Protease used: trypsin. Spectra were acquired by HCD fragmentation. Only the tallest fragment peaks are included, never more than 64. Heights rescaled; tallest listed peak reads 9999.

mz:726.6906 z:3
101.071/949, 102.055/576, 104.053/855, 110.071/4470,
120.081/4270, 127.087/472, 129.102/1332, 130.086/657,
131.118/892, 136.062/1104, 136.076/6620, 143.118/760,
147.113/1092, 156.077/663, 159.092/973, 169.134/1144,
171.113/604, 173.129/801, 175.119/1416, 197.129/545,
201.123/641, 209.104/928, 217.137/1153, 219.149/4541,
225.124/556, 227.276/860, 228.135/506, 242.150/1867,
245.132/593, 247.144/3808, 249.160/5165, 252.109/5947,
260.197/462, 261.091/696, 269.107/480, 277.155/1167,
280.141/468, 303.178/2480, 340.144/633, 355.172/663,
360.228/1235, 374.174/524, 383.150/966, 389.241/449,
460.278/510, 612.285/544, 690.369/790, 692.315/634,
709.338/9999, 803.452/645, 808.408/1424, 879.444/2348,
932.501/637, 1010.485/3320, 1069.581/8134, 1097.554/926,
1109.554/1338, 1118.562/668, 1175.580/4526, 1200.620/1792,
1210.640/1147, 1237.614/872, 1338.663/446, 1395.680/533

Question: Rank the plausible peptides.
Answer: FVLMEYGTGAVMAVPGHDQR
Match probability: 99%
Runners-up: -

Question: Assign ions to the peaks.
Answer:
- 709.338: y6
- 136.076: imm Y
- 219.149: a2
- 110.071: imm H
- 120.081: imm F
- 247.144: b2
- 1010.485: y9
- 303.178: y2
- 879.444: y8
- 808.408: y7
- 175.119: y1
- 1109.554: y10
- 360.228: b3
- 217.137: int LM-CO
- 169.134: int VP-CO
- 101.071: imm Q
- 1237.614: y12
- 104.053: imm M
- 143.118: int AV-CO
- 261.091: int ME
- 355.172: y6(2+)
- 692.315: y6-NH3
- 171.113: int AV
- 245.132: int LM
- 102.055: imm E
- 197.129: int VP
- 612.285: y5
- 1395.680: y14
- 374.174: int LME
- 228.135: int GAV
- 1338.663: y13

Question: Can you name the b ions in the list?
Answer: b2 and b3.

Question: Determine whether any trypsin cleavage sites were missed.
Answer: None were missed.

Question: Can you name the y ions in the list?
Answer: y1, y2, y5, y6, y7, y8, y9, y10, y12, y13 and y14.

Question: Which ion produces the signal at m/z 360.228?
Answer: m/z 360.228 corresponds to b3, i.e. the first 3 residues (FVL), charge 1+.